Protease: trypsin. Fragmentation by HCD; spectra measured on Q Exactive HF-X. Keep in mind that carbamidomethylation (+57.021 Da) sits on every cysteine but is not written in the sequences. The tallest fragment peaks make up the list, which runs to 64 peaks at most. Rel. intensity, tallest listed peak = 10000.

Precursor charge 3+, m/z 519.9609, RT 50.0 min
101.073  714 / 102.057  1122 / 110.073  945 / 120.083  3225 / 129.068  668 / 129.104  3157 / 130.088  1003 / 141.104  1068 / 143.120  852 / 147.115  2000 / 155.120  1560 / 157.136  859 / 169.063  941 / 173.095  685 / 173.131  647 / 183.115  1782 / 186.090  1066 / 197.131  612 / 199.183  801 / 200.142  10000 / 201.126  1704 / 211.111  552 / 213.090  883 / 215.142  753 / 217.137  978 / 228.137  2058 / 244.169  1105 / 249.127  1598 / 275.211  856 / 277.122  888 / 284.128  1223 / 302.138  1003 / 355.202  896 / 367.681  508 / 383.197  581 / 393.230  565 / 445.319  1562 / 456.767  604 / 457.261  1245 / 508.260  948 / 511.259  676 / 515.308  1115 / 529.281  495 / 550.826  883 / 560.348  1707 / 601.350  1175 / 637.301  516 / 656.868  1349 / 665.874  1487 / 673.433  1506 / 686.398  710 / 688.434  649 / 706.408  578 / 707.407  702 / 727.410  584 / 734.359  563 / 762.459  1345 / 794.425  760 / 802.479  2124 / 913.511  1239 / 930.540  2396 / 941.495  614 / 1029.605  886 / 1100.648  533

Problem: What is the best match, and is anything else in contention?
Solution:
#1 NIETAVQELN[Deamidated]GLKK: confident, 99%

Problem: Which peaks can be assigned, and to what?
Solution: [(101.07, "Q immonium"), (102.06, "E immonium"), (129.10, "y1-H2O"), (130.09, "y1-NH3"), (147.12, "y1"), (173.10, "int TA"), (200.14, "a2"), (211.11, "b2-NH3"), (228.14, "b2"), (275.21, "y2"), (284.13, "int ETA-H2O"), (302.14, "int ETA"), (393.23, "y7-NH3++"), (445.32, "y4"), (456.77, "y8-H2O++"), (457.26, "y8-NH3++"), (511.26, "b5-H2O"), (515.31, "y9++"), (550.83, "y10++"), (560.35, "y5"), (601.35, "y11++"), (656.87, "y12-H2O++"), (665.87, "y12++"), (673.43, "y6"), (802.48, "y7"), (913.51, "y8-NH3"), (930.54, "y8"), (1029.61, "y9"), (1100.65, "y10")]

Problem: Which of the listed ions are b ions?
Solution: b2.

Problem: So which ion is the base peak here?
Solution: m/z 200.142 is identified as a2, representing the first 2 residues (NI), charge 1+, minus CO.